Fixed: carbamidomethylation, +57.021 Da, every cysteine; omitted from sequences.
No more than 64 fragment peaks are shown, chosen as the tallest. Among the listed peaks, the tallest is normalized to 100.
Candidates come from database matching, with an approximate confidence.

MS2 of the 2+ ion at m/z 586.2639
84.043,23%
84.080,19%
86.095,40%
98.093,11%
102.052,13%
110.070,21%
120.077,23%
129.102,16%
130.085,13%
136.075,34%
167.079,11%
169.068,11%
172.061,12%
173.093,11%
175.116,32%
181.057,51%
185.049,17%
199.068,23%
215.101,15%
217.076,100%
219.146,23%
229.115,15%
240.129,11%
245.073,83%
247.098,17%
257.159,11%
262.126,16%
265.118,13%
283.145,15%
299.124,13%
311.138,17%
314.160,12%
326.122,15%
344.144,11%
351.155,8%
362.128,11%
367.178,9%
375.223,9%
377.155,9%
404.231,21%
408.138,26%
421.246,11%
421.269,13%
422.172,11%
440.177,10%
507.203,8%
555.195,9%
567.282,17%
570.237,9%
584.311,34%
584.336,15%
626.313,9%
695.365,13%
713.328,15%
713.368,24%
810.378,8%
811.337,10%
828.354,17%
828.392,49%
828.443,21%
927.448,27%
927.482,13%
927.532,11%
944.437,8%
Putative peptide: DEVDEYFVR
Estimated probability: 0.99
Mods: none
Chemical formula: C52H74N12O19
Calculated monoisotopic mass: 1170.5193 Da
Precursor mass error: -5.2 ppm
Matched intensity: 45%
Backbone bonds with an ion: 6 of 8
Source protein: Glucose-6-phosphate 1-dehydrogenase (zwf, P54547)
Position in protein: 279-287
Order taken from the database: D1-E2, F7-V8
Ions assigned: {"Imm-E-H2O": 84.04, "Imm-F": 120.08, "Imm-Y": 136.08, "y1+": 175.12, "a2+": 217.08, "b2+": 245.07, "y2-NH3+": 257.16, "b3+": 344.14, "y3-NH3+": 404.23, "internal DEY": 408.14, "y3+": 421.25, "internal EYF": 440.18, "internal VDEY": 507.20, "y4-NH3+": 567.28, "y4+": 584.31, "y5+": 713.37, "y6-H2O+": 810.38, "y6+": 828.39, "y7+": 927.45}

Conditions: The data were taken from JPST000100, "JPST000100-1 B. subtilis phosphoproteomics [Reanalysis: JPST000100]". The biological source of the sample is Bacillus subtilis. The sample: extract: phosphopeptide enrichment. Digested with trypsin. Measurements were performed with TripleTOF 5600 as the instrument.